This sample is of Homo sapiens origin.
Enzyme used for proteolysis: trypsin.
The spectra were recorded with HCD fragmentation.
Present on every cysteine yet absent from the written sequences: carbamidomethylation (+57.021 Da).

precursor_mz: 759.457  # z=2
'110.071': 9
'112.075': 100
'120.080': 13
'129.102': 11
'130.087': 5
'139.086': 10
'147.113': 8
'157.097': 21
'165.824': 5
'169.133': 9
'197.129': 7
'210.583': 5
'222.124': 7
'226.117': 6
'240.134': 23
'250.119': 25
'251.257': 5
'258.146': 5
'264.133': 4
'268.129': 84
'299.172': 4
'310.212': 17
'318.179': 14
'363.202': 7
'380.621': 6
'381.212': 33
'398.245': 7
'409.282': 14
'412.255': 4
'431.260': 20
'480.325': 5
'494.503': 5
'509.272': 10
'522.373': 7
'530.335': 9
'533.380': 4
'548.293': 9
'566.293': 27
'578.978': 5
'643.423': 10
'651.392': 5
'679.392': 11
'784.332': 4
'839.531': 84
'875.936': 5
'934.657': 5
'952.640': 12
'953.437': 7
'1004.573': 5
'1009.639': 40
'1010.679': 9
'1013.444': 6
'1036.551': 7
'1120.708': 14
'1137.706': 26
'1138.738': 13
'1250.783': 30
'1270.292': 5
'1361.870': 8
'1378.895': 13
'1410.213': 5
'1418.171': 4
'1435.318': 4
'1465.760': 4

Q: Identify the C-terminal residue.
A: The residue is lysine (K).

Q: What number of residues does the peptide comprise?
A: A total of 14 residues.

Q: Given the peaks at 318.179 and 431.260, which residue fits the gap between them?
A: Here the gap is 113.081, a match for leucine or isoleucine (L/I) with its residue mass of 113.084.

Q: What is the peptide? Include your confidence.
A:
1. (+42.01)-PQLQGIPVLVLGNK 99%

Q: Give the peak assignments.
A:
a1 112.075
y8 839.531
b2 268.129
y10 1009.639
b3 381.212
y12 1250.783
b5 566.293
y11 1137.706
b2-H2O 250.119
a2 240.134
y4 431.260
int IPV 310.212
y3 318.179
int PVLV 409.282
y1-H2O 129.102
y6 643.423
b4 509.272
y5 530.335
int PV-CO 169.133
y1 147.113
int PV 197.129
b3-H2O 363.202
y1-NH3 130.087
int LQG 299.172
int LQGI 412.255

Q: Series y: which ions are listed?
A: y1, y3, y4, y5, y6, y8, y10, y11 and y12.

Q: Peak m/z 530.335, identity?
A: m/z 530.335 corresponds to y5, i.e. the last 5 residues (VLGNK), charge 1+.

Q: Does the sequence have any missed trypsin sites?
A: No missed sites.

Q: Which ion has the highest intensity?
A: The peak at m/z 112.075 is assigned to a1, which represents the first residue (P), charge 1+, minus CO.